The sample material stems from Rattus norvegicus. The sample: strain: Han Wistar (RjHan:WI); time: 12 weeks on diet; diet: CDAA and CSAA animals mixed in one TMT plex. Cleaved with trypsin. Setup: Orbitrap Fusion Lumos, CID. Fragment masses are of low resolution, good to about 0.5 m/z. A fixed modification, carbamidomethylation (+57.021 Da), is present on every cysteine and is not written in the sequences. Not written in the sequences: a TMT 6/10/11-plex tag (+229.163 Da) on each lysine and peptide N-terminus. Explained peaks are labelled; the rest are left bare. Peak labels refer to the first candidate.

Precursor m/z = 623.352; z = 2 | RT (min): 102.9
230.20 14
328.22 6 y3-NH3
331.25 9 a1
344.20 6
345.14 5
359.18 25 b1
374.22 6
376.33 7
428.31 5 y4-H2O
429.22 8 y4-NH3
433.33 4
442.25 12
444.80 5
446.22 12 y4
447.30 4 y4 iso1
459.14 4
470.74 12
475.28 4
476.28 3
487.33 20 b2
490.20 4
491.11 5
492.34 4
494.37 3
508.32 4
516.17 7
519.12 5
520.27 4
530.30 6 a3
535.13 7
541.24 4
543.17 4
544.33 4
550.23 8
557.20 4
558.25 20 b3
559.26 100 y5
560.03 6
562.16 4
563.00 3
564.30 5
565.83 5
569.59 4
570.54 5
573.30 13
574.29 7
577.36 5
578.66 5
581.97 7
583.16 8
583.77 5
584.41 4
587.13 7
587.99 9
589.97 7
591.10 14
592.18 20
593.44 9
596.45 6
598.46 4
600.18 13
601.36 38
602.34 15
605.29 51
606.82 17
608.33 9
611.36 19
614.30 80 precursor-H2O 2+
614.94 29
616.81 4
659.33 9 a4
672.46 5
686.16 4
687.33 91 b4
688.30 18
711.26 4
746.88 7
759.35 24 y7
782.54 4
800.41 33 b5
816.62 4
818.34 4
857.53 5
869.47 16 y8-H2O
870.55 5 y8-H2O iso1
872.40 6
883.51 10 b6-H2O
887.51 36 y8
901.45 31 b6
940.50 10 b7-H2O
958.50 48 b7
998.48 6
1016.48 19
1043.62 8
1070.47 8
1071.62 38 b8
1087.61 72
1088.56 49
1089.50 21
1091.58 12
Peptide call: EQAELTGIR
Confidence in the match: high
Mods: only the fixed ones | Calculated monoisotopic mass: 1244.6928 Da | Share of listed intensity explained: 46% | Backbone bonds with an ion: 8 of 8 | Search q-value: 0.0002 | Protein: Serine/threonine-protein phosphatase PGAM5, mitochondrial (Pgam5, Q562B5) | Residues: 125-133 | Organism: Rattus norvegicus | Observed mass: 1244.689 Da | Stretches of unproven order: none